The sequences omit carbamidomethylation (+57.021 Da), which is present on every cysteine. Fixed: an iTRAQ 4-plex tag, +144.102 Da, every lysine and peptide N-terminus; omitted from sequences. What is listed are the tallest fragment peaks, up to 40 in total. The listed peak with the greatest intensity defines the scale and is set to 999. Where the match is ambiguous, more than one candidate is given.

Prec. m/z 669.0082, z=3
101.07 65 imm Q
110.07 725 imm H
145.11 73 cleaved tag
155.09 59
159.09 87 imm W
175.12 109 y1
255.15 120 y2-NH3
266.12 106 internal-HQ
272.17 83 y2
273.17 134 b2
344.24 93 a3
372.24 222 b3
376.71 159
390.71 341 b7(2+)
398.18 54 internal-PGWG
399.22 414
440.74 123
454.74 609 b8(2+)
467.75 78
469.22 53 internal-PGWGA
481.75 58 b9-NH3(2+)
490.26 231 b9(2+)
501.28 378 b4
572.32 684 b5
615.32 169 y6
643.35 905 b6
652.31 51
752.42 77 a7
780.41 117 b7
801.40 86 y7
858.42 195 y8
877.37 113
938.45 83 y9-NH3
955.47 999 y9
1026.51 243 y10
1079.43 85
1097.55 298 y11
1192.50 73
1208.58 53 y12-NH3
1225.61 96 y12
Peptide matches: {"GAVEAAHQAAPGWGAQSPR": 0.99}
Modified residues: only the fixed ones; Elemental formula: C84[13C]3H133N28[15N]O26; Intensity explained: 87%; Protein match: Aldehyde dehydrogenase family 16 member A1 (Aldh16a1, Q571I9); Position in protein: 568-586; Observed mass: 2004.003 Da; Order taken from the database: G1-A2, G14-S17

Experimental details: Sample species: Mus musculus. Experimental condition: material: sperm; itraq mix: Cmtm4 knockout and wild type. Protein digestion was performed with trypsin. Instrument | Q Exactive.